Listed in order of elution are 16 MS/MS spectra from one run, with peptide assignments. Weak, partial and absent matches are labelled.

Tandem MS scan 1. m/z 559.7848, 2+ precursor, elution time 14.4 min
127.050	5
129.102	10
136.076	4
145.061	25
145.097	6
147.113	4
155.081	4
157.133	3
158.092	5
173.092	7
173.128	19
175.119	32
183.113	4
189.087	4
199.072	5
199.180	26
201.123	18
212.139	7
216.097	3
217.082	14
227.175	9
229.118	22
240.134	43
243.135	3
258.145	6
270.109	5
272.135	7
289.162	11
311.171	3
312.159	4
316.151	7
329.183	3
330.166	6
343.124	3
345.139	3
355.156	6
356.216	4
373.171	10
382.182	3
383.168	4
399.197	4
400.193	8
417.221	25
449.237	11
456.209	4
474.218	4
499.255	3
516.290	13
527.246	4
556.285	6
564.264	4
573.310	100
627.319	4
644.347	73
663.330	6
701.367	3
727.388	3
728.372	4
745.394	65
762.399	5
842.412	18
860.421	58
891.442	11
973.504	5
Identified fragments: 175.119: y1 +R, 289.162: y2 +N, 417.221: y3 +Q, 516.290: y4 +V, 573.310: y5 +G, 644.347: y6 +A, 745.394: y7 +T, 860.421: y8 +D, 973.504: y9 +L, 145.061: b2 +GS, 258.145: b3 +L, 373.171: b4 +D, 474.218: b5 +T, 158.092: y1-NH3, 272.135: y2-NH3, 400.193: y3-NH3, 556.285: y5-NH3, 627.319: y6-NH3, 727.388: y7-H2O, 728.372: y7-NH3, 842.412: y8-H2O, 127.050: b2-H2O, 240.134: b3-H2O, 456.209: b5-H2O, 527.246: b6-H2O, 145.097: TA-CO internal, 155.081: TA-H2O internal, 173.092: TA internal, 173.128: SL-CO internal, 183.113: SL-H2O internal, 189.087: DT-CO internal, 199.072: DT-H2O internal, 201.123: SL internal, 217.082: DT internal, 229.118: LD internal, 316.151: SLD internal, 329.183: TAGV internal, 330.166: LDT internal, 345.139: DTAG internal, 399.197: GVQN internal
Interpretation: GSLDTAGVQNR at M+1 (confidence 0.99)
Mods: none
Chemical formula: C44H76N16O18
Backbone bonds with an ion: 9 of 10
Residues whose order the peaks leave open: G1-S2

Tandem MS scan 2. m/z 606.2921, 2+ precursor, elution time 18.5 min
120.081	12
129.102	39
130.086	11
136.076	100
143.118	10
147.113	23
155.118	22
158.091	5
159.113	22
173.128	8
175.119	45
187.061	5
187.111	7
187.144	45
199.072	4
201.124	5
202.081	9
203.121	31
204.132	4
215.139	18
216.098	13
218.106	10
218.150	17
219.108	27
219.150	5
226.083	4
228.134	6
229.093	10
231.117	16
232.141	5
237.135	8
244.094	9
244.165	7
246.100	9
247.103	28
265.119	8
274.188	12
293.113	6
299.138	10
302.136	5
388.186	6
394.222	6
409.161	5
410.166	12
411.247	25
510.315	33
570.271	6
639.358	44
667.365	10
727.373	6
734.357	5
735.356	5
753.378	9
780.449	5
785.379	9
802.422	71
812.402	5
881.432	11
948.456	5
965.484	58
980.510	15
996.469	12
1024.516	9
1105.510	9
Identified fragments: 175.119: y1 +R, 274.188: y2 +V, 411.247: y3 +H, 510.315: y4 +V, 639.358: y5 +E, 802.422: y6 +Y, 965.484: y7 +Y, 244.094: b2 +NE, 158.091: y1-NH3, 394.222: y3-NH3, 948.456: y7-NH3, 226.083: b2-H2O, 216.098: a2, 237.135: VH internal, 265.119: EY-CO internal, 293.113: EY internal, 136.076: imm. Y
Interpretation: NEYYEVHVR at M+3 (confidence 0.99)
Mods: none
Chemical formula: C54H77N15O17
Backbone bonds with an ion: 7 of 8
Residues whose order the peaks leave open: N1-E2

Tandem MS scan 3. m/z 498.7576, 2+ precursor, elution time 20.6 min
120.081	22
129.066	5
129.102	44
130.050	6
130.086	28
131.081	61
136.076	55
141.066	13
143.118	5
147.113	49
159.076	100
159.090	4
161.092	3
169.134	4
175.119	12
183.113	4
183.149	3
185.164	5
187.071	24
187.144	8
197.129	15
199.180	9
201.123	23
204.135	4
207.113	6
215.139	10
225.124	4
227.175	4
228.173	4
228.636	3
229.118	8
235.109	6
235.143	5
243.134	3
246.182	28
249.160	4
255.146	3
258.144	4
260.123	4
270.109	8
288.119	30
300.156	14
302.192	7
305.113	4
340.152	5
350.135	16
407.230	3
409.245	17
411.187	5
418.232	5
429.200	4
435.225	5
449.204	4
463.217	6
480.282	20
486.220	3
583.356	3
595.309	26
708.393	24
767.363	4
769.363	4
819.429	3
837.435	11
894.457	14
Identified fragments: 147.113: y1 +K, 246.182: y2 +V, 409.245: y3 +Y, 480.282: y4 +A, 595.309: y5 +D, 708.393: y6 +I, 837.435: y7 +E, 894.457: y8 +G, 159.076: b2 +TG, 288.119: b3 +E, 129.102: y1-H2O, 130.086: y1-NH3, 819.429: y7-H2O, 141.066: b2-H2O, 270.109: b3-H2O, 131.081: a2, 260.123: a3, 187.071: GE internal, 201.123: ID-CO internal, 207.113: AY-CO internal, 215.139: EI-CO internal, 225.124: EI-H2O internal, 229.118: ID internal, 235.109: AY internal, 243.134: EI internal, 300.156: GEI internal, 350.135: DAY internal, 429.200: EIDA internal, 449.204: DAYV internal, 463.217: IDAY internal, 136.076: imm. Y
Interpretation: TGEIDAYVK at M+1 (confidence 0.95)
Mods: none
Chemical formula: C44H70N10O16
Backbone bonds with an ion: 8 of 8
Residues whose order the peaks leave open: none

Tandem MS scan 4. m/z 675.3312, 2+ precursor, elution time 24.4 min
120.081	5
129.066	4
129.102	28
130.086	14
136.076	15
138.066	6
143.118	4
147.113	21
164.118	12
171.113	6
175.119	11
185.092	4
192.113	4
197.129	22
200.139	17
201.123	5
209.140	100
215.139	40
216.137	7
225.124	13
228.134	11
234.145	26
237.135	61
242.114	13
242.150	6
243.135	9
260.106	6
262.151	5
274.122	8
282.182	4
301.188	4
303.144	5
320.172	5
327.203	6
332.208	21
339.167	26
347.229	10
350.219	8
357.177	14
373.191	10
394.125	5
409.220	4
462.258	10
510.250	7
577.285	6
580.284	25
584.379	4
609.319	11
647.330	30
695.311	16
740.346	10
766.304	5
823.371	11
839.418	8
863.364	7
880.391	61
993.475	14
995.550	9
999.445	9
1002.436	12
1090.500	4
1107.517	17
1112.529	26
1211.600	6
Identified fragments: 147.113: y1 +K, 234.145: y2 +S, 347.229: y3 +L, 462.258: y4 +D, 577.285: y5 +D, 740.346: y6 +Y, 839.418: y7 +V, 999.445: y8 +C[+57.0215], 1112.529: y9 +L, 1211.600: y10 +V, 237.135: b2 +HV, 350.219: b3 +L, 510.250: b4 +C[+57.0215], 609.319: b5 +V, 1002.436: b8 +YDD, 129.102: y1-H2O, 130.086: y1-NH3, 216.137: y2-H2O, 332.208: b3-H2O, 209.140: a2, 201.123: LS internal, 260.106: C[+57.0215]V internal, 274.122: LC[+57.0215] internal, 373.191: VLC[+57.0215] internal, 394.125: YDD internal, 136.076: imm. Y
Interpretation: HVLC[+57.0215]VYDDLSK at M+1 (confidence 0.99)
Mods: carbamidomethylation on C4
Chemical formula: C59H93N15O19S
Backbone bonds with an ion: 10 of 10
Residues whose order the peaks leave open: none

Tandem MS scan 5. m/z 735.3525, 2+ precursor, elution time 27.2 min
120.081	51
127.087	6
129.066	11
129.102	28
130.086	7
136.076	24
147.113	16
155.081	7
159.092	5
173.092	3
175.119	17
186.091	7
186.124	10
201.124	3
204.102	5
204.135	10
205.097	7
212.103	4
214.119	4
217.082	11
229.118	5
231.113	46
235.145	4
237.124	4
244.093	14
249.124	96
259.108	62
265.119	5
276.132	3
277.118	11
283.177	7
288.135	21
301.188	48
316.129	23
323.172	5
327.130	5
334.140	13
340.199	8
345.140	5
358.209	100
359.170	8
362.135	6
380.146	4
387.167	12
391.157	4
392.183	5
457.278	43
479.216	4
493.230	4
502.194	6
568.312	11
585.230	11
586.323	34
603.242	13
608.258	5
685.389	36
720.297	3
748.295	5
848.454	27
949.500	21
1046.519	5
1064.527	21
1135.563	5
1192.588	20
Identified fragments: 147.113: y1 +K, 204.135: y2 +G, 301.188: y3 +P, 358.209: y4 +G, 457.278: y5 +V, 586.323: y6 +E, 685.389: y7 +V, 848.454: y8 +Y, 949.500: y9 +T, 1064.527: y10 +D, 1135.563: y11 +A, 1192.588: y12 +G, 277.118: b2 +EF, 334.140: b3 +G, 129.102: y1-H2O, 130.086: y1-NH3, 186.124: y2-H2O, 283.177: y3-H2O, 340.199: y4-H2O, 568.312: y6-H2O, 1046.519: y10-H2O, 259.108: b2-H2O, 316.129: b3-H2O, 387.167: b4-H2O, 502.194: b5-H2O, 603.242: b6-H2O, 249.124: a2, 127.087: GP-CO internal, 129.066: GA internal, 155.081: GP internal, 201.124: VE-CO internal, 205.097: FG internal, 212.103: GPG internal, 217.082: DT internal, 229.118: VE internal, 237.124: TY-CO internal, 244.093: GAD internal, 265.119: TY internal, 345.140: GADT internal, 362.135: DTY-H2O internal, 380.146: DTY internal, 392.183: YVE internal, 479.216: DTYV internal, 493.230: TYVE internal, 120.081: imm. F, 136.076: imm. Y
Interpretation: EFGADTYVEVGPGK at M+1 (confidence 0.99)
Mods: none
Chemical formula: C66H97N15O23
Backbone bonds with an ion: 12 of 13
Residues whose order the peaks leave open: E1-F2

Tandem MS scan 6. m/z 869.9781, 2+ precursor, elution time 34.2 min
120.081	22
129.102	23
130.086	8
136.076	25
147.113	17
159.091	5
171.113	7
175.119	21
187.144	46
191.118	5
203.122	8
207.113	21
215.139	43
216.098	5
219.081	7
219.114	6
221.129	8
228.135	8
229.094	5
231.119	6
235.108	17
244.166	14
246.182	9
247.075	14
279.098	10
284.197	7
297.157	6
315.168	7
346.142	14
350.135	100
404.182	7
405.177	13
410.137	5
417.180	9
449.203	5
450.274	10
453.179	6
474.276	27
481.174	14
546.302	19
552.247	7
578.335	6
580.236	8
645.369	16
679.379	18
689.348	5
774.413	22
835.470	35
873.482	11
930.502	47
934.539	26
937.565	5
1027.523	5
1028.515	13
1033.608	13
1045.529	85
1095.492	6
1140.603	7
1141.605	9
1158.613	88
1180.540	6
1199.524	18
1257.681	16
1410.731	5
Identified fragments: 147.113: y1 +K, 246.182: y2 +V, 450.274: y4 +GF, 578.335: y5 +Q, 679.379: y6 +T, 835.470: y8 +GV, 934.539: y9 +V, 1033.608: y10 +V, 215.139: b2 +TL, 1158.613: b11, 129.102: y1-H2O, 130.086: y1-NH3, 1140.603: b11-H2O, 1141.605: b11-NH3, 187.144: a2, 120.081: imm. F
Interpretation: TLINNM[+15.9949]VVGVTQGFVK at M+3 (confidence 0.98)
Mods: oxidation on M6
Chemical formula: C77H130N20O23S
Backbone bonds with an ion: 9 of 15
Residues whose order the peaks leave open: T1-L2, I3-M6, G9-V10, G13-F14

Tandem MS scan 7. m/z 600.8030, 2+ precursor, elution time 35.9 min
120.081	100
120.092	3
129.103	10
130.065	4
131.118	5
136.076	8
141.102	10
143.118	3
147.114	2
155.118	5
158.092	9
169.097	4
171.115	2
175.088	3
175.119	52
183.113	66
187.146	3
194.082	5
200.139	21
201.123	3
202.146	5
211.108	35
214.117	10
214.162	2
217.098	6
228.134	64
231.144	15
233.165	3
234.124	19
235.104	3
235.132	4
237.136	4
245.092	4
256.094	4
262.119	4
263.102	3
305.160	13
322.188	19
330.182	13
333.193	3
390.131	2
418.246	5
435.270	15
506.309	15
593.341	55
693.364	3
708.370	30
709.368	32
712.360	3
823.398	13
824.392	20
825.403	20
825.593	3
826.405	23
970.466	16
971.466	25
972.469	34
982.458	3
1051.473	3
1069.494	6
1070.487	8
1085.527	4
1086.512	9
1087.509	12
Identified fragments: 175.119: y1 +R, 322.188: y2 +F, 435.270: y3 +L, 506.309: y4 +A, 593.341: y5 +S, 708.370: y6 +D, 823.398: y7 +D, 970.466: y8 +F, 228.134: b2 +LN, 158.092: y1-NH3, 305.160: y2-NH3, 418.246: y3-NH3, 211.108: b2-NH3, 200.139: a2, 234.124: NF-CO internal, 262.119: NF internal, 263.102: FD internal, 120.081: imm. F, 709.368: y6 isotope, 971.466: y8 isotope, 972.469: y8 2nd isotope
Interpretation: LNFDDSALFR at M+3 (confidence 0.99)
Mods: none
Chemical formula: C54H80N14O17
Backbone bonds with an ion: 8 of 9
Residues whose order the peaks leave open: L1-N2

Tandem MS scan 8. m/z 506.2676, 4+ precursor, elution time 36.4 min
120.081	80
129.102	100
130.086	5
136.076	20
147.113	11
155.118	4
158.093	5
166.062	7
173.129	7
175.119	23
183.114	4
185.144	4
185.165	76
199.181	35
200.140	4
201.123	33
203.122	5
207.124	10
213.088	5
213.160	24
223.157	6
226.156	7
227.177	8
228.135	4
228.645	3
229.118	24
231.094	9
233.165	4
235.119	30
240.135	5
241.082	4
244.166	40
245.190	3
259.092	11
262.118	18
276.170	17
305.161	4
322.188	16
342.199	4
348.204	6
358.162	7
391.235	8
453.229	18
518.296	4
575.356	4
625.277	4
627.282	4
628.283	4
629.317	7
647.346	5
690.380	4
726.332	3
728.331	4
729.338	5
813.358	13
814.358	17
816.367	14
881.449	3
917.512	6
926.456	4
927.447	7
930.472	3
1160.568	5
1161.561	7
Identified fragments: 175.119: y1 +R, 322.188: y2 +F, 453.229: y3 +M, 625.277: y5 +GD, 726.332: y6 +T, 813.358: y7 +S, 213.160: b2 +LV, 342.199: b3 +E, 158.093: y1-NH3, 305.161: y2-NH3, 185.165: a2, 348.204: IPH internal, 358.162: VEE internal, 518.296: EFKI internal, 120.081: imm. F, 814.358: y7 isotope
Interpretation: LVEEFKIPHISTGDMFR at M+3 (confidence 0.99)
Mods: none
Chemical formula: C92H143N23O26S
Backbone bonds with an ion: 8 of 16
Residues whose order the peaks leave open: L1-V2, E4-I10, G13-D14

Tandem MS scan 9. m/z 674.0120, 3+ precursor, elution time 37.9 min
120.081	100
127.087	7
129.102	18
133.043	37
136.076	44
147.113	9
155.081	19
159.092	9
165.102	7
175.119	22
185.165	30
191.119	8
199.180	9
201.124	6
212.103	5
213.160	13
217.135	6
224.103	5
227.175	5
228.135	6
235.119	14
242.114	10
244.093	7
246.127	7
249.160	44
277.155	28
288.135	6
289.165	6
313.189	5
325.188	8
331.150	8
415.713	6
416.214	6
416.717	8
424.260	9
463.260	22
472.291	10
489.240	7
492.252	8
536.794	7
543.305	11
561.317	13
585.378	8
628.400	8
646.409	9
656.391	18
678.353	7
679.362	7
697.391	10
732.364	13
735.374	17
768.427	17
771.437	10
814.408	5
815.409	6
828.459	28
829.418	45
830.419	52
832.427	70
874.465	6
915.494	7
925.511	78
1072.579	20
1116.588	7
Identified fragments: 175.119: y1 +R, 289.165: y2 +N, 489.240: y4 +AE, 732.364: y7 +GSV, 829.418: y8 +P, 213.160: b2 +VI, 697.391: b7, 768.427: b8 +A, 915.494: b9 +F, 185.165: a2, 224.103: PGS-H2O internal, 242.114: PGS internal, 244.093: GEG internal, 313.189: LQA internal, 120.081: imm. F, 133.043: imm. C(cam), 830.419: y8 isotope
Interpretation: VIGEGLQAFC[+57.0215]IPGSVAENR at M+3 (confidence 0.99)
Mods: carbamidomethylation on C10
Chemical formula: C87H141N25O28S
Backbone bonds with an ion: 9 of 18
Residues whose order the peaks leave open: V1-I2, G3-Q7, C10-I11, G13-V15, A16-E17

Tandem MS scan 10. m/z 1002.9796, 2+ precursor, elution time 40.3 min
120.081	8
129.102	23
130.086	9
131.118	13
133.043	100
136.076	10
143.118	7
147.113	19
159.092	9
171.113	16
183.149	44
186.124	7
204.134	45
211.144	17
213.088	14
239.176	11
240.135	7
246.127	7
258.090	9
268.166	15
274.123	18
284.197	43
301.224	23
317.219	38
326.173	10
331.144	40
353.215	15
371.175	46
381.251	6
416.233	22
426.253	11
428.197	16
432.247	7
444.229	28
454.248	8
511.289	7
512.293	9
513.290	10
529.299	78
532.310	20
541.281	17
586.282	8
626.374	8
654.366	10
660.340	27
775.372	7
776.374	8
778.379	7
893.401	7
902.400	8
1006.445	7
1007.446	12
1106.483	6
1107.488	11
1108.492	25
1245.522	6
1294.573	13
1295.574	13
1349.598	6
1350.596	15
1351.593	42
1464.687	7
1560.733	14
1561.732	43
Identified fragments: 147.113: y1 +K, 204.134: y2 +G, 317.219: y3 +L, 432.247: y4 +D, 529.299: y5 +P, 660.340: y6 +M, 775.372: y7 +D, 171.113: b2 +LG, 284.197: b3 +I, 444.229: b4 +C[+57.0215], 541.281: b5 +P, 654.366: b6 +I, 129.102: y1-H2O, 130.086: y1-NH3, 186.124: y2-H2O, 511.289: y5-H2O, 143.118: a2, 416.233: a4, 513.290: a5, 626.374: a6, 268.166: PIG internal, 326.173: PDL internal, 331.144: GIC[+57.0215] internal, 371.175: IC[+57.0215]P internal, 428.197: GIC[+57.0215]P internal, 454.248: PIGW internal, 133.043: imm. C(cam), 159.092: imm. W, 512.293: y5-H2O isotope, 776.374: y7 isotope
Interpretation: LGIC[+57.0215]PIGWTNDDMPDLGK at M+3 (confidence 0.98)
Mods: carbamidomethylation on C4
Chemical formula: C87H136N22O28S2
Backbone bonds with an ion: 12 of 17
Residues whose order the peaks leave open: L1-G2, G7-D11

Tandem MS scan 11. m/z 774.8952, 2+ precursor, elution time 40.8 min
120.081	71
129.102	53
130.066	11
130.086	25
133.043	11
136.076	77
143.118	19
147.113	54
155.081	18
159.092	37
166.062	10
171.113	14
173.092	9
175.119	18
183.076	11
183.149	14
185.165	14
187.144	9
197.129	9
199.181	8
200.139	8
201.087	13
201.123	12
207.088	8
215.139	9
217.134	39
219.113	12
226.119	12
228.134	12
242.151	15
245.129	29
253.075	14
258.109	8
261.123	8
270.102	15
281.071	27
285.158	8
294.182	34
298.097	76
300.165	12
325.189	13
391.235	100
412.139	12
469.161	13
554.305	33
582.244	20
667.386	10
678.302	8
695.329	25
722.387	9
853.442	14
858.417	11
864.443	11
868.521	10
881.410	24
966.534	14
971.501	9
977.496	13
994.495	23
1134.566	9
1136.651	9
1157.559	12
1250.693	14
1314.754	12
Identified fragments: 147.113: y1 +K, 294.182: y2 +F, 391.235: y3 +P, 667.386: y5 +LY, 1136.651: y9, 1250.693: y10 +N, 298.097: b2 +C[+57.0215]H, 412.139: b3 +N, 469.161: b4 +G, 582.244: b5 +I, 695.329: b6 +L, 881.410: b7 +W, 994.495: b8 +L, 1157.559: b9 +Y, 129.102: y1-H2O, 130.086: y1-NH3, 678.302: b6-NH3, 133.043: a1, 270.102: a2, 143.118: GI-CO internal, 171.113: GI internal, 217.134: PF-CO internal, 245.129: PF internal, 261.123: YP internal, 285.158: NGI internal, 120.081: imm. F, 136.076: imm. Y, 159.092: imm. W
Interpretation: C[+57.0215]HNGILWLYPFK at M+1 (confidence 0.99)
Mods: carbamidomethylation on C1
Chemical formula: C75H106N18O16S
Backbone bonds with an ion: 10 of 11
Protein's organism: Gallus gallus
Residues whose order the peaks leave open: C1-H2

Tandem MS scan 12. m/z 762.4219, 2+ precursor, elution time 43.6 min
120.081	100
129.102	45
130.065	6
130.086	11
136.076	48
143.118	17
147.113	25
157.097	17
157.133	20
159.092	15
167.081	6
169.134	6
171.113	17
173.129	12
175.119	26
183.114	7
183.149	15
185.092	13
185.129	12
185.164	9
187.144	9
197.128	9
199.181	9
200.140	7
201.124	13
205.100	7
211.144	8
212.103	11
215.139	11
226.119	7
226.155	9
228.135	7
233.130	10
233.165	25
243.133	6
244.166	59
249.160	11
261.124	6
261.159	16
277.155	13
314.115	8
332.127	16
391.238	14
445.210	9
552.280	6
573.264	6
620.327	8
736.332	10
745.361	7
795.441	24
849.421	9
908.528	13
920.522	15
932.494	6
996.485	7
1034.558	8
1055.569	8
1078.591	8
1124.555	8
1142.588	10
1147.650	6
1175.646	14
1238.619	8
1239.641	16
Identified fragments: 147.113: y1 +K, 244.166: y2 +P, 391.238: y3 +F, 795.441: y7, 908.528: y8 +I, 1055.569: y9 +M[+15.9949], 1142.588: y10 +S, 1239.641: y11 +P, 620.327: y11++, 171.113: b2 +IG, 129.102: y1-H2O, 130.086: y1-NH3, 226.155: y2-H2O, 1078.591: y10-CH4SO, 1175.646: y11-CH4SO, 143.118: a2, 157.097: PS-CO internal, 167.081: PS-H2O internal, 183.149: IP-CO internal, 185.092: PS internal, 211.144: IP internal, 233.165: LF-CO internal, 249.160: YL-CO internal, 261.159: LF internal, 277.155: YL internal, 314.115: PSM[+15.9949]-H2O internal, 332.127: PSM[+15.9949] internal, 445.210: IPSM[+15.9949] internal, 120.081: imm. F, 136.076: imm. Y
Interpretation: IGIPSM[+15.9949]IGAYLFPK at M+1 (confidence 0.99)
Mods: oxidation on M6
Chemical formula: C73H115N15O18S
Backbone bonds with an ion: 9 of 13
Residues whose order the peaks leave open: I1-G2, G8-L11

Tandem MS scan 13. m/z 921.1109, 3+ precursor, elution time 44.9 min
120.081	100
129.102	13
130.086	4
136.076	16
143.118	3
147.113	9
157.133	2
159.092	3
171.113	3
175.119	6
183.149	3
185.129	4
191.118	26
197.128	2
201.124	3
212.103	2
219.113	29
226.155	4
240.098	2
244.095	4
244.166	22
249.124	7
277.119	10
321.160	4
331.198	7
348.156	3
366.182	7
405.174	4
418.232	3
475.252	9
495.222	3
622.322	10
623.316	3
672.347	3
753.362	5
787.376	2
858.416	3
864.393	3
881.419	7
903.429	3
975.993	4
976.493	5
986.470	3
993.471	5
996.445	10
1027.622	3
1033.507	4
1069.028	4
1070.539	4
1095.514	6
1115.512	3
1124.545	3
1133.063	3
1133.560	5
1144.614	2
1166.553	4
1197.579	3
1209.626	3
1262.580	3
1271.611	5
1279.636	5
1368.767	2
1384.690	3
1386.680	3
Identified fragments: 147.113: y1 +K, 244.166: y2 +P, 331.198: y3 +S, 418.232: y4 +S, 475.252: y5 +G, 622.322: y6 +F, 753.362: y7 +M, 881.419: y8 +Q, 996.445: y9 +D, 1095.514: y10 +V, 1166.553: y11 +A, 1279.636: y12 +L, 975.993: y18++, 1033.507: y19++ +D, 1069.028: y20++ +A, 1133.063: y21++ +Q, 1197.579: y22++ +E, 219.113: b2 +FA, 366.182: b3 +F, 495.222: b4 +E, 129.102: y1-H2O, 130.086: y1-NH3, 226.155: y2-H2O, 864.393: y8-NH3, 1124.545: y21-NH3++, 191.118: a2, 143.118: AV-CO internal, 157.133: LA-CO internal, 171.113: AV internal, 185.129: LA internal, 244.095: DQ internal, 249.124: FE-CO internal, 277.119: FE internal, 348.156: AFE internal, 405.174: FEQ internal, 120.081: imm. F, 976.493: y18++ isotope, 1133.560: y21++ isotope
Interpretation: FAFEQADGVRPFDLAVDQMFGSSPK at M+2 (confidence 0.99)
Mods: none
Chemical formula: C125H183N31O38S
Backbone bonds with an ion: 18 of 24
Residues whose order the peaks leave open: F1-A2, G8-D13

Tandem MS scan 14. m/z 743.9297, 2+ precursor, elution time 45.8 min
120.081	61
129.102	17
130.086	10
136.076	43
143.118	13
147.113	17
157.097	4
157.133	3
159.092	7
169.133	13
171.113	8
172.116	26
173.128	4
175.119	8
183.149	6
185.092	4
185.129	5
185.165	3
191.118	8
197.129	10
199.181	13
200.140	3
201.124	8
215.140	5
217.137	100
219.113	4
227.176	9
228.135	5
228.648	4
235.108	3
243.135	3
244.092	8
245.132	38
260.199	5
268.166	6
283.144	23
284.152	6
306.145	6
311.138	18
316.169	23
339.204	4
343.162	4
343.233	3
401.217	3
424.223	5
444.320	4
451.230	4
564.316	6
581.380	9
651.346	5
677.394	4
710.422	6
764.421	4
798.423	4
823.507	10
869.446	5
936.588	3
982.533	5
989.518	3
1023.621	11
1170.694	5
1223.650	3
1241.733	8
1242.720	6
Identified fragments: 147.113: y1 +K, 260.199: y2 +L, 444.320: y4 +AL, 581.380: y5 +H, 710.422: y6 +E, 823.507: y7 +L, 936.588: y8 +I, 1023.621: y9 +S, 1170.694: y10 +F, 1241.733: y11 +A, 245.132: b2 +MI, 316.169: b3 +A, 129.102: y1-H2O, 130.086: y1-NH3, 217.137: a2, 157.133: IA-CO internal, 173.128: SI-CO internal, 185.129: IA internal, 191.118: AF-CO internal, 199.181: IL-CO internal, 201.124: SI internal, 215.140: LE-CO internal, 219.113: AF internal, 227.176: IL internal, 235.108: FS internal, 243.135: LE internal, 306.145: AFS internal, 451.230: LEHA internal, 120.081: imm. F
Interpretation: MIAFSILEHALLK at M+1 (confidence 0.99)
Mods: none
Chemical formula: C70H116N16O17S
Backbone bonds with an ion: 10 of 12
Residues whose order the peaks leave open: M1-I2, A10-L11

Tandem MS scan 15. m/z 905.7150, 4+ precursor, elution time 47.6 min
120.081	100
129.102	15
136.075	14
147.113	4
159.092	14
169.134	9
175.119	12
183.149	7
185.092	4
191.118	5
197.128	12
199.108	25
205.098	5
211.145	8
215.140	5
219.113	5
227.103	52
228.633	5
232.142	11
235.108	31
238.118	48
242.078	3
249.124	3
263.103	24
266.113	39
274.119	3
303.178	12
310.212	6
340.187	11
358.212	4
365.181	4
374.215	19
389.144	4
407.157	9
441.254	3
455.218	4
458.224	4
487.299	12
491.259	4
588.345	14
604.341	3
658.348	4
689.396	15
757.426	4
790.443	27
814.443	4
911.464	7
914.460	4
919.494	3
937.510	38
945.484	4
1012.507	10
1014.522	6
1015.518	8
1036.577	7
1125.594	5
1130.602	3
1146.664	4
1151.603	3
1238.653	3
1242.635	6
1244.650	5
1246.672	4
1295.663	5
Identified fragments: 175.119: y1 +R, 232.142: y2 +G, 303.178: y3 +A, 374.215: y4 +A, 487.299: y5 +L, 588.345: y6 +T, 689.396: y7 +T, 211.145: b2 +LP, 310.212: b3 +V, 757.426: b7, 814.443: b8 +G, 183.149: a2, 120.081: imm. F
Interpretation: LPVFTAQGM[+15.9949]LFDDRISGAQVAFGDTFKTTLAAGR at M+2 (confidence 0.80) or LPVFTAQGM[+15.9949]LFDDRISGAQ[+0.9840]VAFGDTFKTTLAAGR at M+1 (confidence 0.05)
Either deamidation, or the instrument picked a heavier isotope.

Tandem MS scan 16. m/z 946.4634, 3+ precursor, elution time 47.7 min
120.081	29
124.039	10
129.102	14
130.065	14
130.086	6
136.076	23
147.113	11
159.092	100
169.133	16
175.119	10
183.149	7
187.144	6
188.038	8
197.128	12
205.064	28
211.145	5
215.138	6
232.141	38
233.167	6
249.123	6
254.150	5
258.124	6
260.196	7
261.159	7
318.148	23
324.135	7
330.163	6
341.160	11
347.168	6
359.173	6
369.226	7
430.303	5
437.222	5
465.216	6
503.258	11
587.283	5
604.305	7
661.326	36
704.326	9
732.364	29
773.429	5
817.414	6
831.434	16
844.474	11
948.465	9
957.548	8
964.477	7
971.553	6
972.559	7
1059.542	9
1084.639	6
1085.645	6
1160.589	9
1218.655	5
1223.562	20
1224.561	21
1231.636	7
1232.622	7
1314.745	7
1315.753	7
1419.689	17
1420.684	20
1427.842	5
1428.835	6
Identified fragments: 175.119: y1 +R, 232.141: y2 +G, 347.168: y3 +D, 503.258: y5 +GV, 604.305: y6 +T, 661.326: y7 +G, 732.364: y8 +A, 831.434: y9 +V, 1059.542: y11 +LD, 1160.589: y12 +T, 1231.636: y13 +A, 211.145: b2 +IP, 704.326: b6, 817.414: b7 +L, 964.477: b8 +F, 1223.562: b11 +SGD, 1419.689: b13 +PV, 587.283: y6-NH3, 465.216: y10-NH3++, 183.149: a2, 169.133: PV-CO internal, 187.144: TL-CO internal, 197.128: PV internal, 215.138: TL internal, 233.167: LF-CO internal, 258.124: WA internal, 261.159: LF internal, 330.163: TLD internal, 341.160: WAT-H2O internal, 359.173: WAT internal, 120.081: imm. F, 136.076: imm. Y, 159.092: imm. W, 1224.561: b11 isotope, 1420.684: b13 isotope
Interpretation: IPSYNELFSGDPVWATLDVAGTGVDGR at M+1 (confidence 0.99)
Mods: none
Chemical formula: C127H190N32O42
Backbone bonds with an ion: 17 of 26
Residues whose order the peaks leave open: I1-P2, S3-E6, S9-D11, P12-V13, L17-D18, G23-V24

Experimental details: Peptides were generated by digestion with trypsin. Peptides were fragmented with HCD and the spectra were recorded on Q Exactive HF.